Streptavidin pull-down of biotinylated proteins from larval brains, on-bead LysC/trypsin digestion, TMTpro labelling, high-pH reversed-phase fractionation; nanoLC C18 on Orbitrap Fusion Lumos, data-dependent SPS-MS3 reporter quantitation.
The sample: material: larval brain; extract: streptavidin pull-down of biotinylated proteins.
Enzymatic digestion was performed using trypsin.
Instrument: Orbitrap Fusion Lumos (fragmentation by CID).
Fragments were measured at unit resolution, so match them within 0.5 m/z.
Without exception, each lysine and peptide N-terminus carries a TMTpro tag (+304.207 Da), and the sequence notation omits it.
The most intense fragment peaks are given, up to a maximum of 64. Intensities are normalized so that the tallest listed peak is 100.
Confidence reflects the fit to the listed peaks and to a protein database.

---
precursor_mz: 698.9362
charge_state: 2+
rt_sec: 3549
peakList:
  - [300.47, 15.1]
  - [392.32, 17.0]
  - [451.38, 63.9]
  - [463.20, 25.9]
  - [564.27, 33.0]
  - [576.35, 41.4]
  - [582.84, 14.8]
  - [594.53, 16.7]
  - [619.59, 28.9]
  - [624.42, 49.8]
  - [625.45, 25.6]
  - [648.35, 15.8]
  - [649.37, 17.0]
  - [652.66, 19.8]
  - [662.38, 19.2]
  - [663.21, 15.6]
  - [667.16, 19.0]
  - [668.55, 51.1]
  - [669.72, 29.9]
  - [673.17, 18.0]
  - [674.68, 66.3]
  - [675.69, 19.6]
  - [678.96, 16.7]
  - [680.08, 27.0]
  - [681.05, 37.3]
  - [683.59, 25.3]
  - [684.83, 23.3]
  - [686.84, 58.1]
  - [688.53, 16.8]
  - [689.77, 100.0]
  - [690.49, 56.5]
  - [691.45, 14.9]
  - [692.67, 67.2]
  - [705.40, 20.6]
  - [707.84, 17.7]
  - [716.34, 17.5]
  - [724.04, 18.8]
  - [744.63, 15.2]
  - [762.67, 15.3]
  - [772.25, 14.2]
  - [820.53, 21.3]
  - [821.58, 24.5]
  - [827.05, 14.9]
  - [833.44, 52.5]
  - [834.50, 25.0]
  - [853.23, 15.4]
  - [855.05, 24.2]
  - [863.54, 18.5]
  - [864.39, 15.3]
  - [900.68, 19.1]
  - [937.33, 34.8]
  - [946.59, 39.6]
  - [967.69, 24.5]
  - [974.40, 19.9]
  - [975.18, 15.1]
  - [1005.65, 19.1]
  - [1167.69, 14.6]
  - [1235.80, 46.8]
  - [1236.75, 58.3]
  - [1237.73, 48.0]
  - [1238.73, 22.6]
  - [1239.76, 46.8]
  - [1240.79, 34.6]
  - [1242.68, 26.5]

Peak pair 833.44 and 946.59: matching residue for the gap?
Measured gap 113.15 versus residue mass 113.08: a match to leucine or isoleucine (L/I).

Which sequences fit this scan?
SALEQIK
Probability correct: 0.98

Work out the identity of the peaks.
451.38 is y1, 564.27 is y2, 692.67 is y3, 821.58 is y4, 1005.65 is y6, 392.32 is b1, 463.20 is b2, 576.35 is b3, 705.40 is b4, 833.44 is b5, 946.59 is b6, 689.77 is precursor-18^2, 834.50 is b5+i

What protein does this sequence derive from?
Large ribosomal subunit protein uL3 (RpL3, O16797), residues 358 to 364 (other genes whose proteins hold it: 3).